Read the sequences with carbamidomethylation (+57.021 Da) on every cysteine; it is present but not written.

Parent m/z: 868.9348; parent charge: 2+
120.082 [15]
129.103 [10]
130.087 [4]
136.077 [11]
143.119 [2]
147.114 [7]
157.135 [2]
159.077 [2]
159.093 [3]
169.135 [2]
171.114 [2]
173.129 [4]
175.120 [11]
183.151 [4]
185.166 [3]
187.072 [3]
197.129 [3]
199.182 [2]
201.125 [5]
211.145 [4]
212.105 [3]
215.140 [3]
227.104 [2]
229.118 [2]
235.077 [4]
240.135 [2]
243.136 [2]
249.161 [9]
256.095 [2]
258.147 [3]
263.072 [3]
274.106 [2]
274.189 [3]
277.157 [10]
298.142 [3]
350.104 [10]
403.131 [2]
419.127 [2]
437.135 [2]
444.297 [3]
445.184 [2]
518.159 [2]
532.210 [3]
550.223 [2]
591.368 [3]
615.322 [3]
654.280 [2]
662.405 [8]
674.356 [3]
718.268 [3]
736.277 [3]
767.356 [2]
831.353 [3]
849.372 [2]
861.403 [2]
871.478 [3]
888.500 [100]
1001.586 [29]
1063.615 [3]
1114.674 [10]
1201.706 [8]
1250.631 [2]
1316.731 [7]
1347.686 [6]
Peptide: GESM[+15.9949]DSLLPEAFAVVR
Conf.: 0.99
Not ruled out: none in contention
Modifications: oxidation on M4
Calculated mass: 1735.8451 Da
Precursor mass error: +5.7 ppm
Cleavages seen: 12 of 15
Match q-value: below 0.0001
Measured neutral mass: 1735.855 Da
Order not fixed by the main ion series: G1-E2, P9-E10, A13-V14
Ions assigned: 888.500 y8 | 1001.586 y9 | 120.082 Imm-F | 175.120 y1 | 1114.674 y10 | 350.104 int SM[+15.9949]D | 1201.706 y11 | 662.405 y6 | 1316.731 y12 | 201.125 int SL | 183.151 int LP-CO | 235.077 int SM[+15.9949] | 173.129 int SL-CO | 211.145 int LP | 187.072 b2 | 263.072 int M[+15.9949]D | 591.368 y5 | 615.322 int PEAFAV | 444.297 y4 | 274.189 y2 | 298.142 int PEA | 718.268 b7-H2O | 831.353 b8-H2O | 871.478 y8-NH3 | 437.135 int SM[+15.9949]DS | 256.095 b3-H2O | 227.104 int PE | 143.119 int AV-CO | 274.106 b3 | 849.372 b8 | 171.114 int AV | 159.077 a2 | 403.131 b4-H2O | 518.159 b5-H2O

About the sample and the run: The analysed material came from Arabidopsis thaliana. Soluble protein extracts from 6-day-old seedlings grown on plates with or without the plastid translation inhibitor lincomycin were analysed by DDA proteomics to find chloroplast transit peptide fragments. Wild type and gun1 mutants were compared; the runs here are wild type (Col-0) only. Proteins were cut into peptides with trypsin. Spectrometer: Q Exactive.